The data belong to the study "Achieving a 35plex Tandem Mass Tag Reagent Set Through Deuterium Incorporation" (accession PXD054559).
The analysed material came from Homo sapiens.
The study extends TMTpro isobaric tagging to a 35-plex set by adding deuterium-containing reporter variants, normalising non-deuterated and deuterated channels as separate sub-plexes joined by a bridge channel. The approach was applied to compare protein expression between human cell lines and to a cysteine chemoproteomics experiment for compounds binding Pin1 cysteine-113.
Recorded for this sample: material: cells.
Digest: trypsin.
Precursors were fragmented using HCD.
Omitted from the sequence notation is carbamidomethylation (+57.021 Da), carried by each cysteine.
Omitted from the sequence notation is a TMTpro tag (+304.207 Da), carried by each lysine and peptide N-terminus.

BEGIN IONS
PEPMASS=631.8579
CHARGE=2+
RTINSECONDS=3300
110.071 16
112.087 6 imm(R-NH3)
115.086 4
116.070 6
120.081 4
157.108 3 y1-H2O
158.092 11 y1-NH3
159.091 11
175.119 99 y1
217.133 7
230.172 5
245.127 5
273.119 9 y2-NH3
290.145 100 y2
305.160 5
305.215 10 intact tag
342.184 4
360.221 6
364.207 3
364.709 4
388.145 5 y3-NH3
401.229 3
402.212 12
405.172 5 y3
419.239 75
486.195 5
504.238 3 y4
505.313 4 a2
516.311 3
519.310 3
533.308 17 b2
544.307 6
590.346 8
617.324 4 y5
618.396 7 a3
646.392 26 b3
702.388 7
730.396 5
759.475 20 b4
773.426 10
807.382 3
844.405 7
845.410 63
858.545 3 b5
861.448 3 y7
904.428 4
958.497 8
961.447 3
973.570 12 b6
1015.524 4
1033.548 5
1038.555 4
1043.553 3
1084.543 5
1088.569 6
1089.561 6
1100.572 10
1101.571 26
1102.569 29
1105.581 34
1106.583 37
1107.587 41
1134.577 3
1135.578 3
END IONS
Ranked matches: {"PMLLVDDR": "very strong"}
Molecular formula: C49[13C]7H96N12[15N]2O16S
Calculated monoisotopic mass: 1261.7025 Da
Mass error: -1.0 ppm
Bond coverage: 7 of 7
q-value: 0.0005
From protein: Haloacid dehalogenase-like hydrolase domain-containing protein 2 (HDHD2, Q9H0R4)
Protein positions: 90-97
Taxon: Homo sapiens
Precursor neutral mass: 1261.701 Da
Order not fixed by the main ion series: none